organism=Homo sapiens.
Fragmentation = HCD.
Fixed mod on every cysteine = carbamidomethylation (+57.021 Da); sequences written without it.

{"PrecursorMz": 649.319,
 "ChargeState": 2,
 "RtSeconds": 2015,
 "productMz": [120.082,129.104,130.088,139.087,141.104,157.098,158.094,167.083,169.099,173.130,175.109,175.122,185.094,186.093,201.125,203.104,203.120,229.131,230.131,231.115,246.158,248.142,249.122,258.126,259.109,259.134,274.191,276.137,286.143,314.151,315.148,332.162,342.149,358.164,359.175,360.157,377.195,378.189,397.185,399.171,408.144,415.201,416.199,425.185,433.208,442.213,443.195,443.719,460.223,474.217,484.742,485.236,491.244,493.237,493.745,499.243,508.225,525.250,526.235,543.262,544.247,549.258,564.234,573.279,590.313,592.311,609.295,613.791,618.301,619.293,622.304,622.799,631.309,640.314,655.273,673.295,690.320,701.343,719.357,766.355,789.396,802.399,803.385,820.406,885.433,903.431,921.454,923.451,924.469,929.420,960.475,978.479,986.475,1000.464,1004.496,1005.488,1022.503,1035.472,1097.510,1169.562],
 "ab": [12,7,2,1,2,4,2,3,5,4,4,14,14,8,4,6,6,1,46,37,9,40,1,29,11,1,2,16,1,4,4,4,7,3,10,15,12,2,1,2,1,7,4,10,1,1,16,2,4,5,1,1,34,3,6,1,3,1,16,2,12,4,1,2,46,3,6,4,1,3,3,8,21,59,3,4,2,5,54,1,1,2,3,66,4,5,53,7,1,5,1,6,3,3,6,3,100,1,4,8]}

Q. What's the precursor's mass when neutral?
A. 1296.623 Da, obtained as 2 × (m/z − 1.00728).

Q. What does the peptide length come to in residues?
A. Residue count: 11.

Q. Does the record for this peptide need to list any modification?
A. Nope.

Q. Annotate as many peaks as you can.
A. [(175.122, "y_1+"), (246.158, "y_2+"), (491.244, "y_4+"), (590.313, "y_5+"), (719.357, "y_6+"), (820.406, "y_7+"), (921.454, "y_8+"), (1022.503, "y_9+"), (1169.562, "y_10+"), (276.137, "b_2+"), (158.094, "y_1-NH3+"), (229.131, "y_2-NH3+"), (474.217, "y_4-NH3+"), (701.343, "y_6-H2O+"), (802.399, "y_7-H2O+"), (803.385, "y_7-NH3+"), (1004.496, "y_9-H2O+"), (258.126, "b_2-H2O+"), (259.109, "b_2-NH3+"), (359.175, "b_3-H2O+"), (360.157, "b_3-NH3+"), (460.223, "b_4-H2O+"), (690.320, "b_6-H2O+"), (903.431, "b_8-H2O+"), (248.142, "a_2+"), (640.314, "p-H2O++"), (175.109, "int TT-CO"), (185.094, "int TT-H2O"), (203.104, "int TT"), (416.199, "int VNMA"), (120.082, "immonium F")]

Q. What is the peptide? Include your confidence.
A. QFTTTEVNMAR
Posterior probability: 0.99
Alternative assignments: n/a

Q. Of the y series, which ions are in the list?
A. y1, y2, y4, y5, y6, y7, y8, y9 and y10.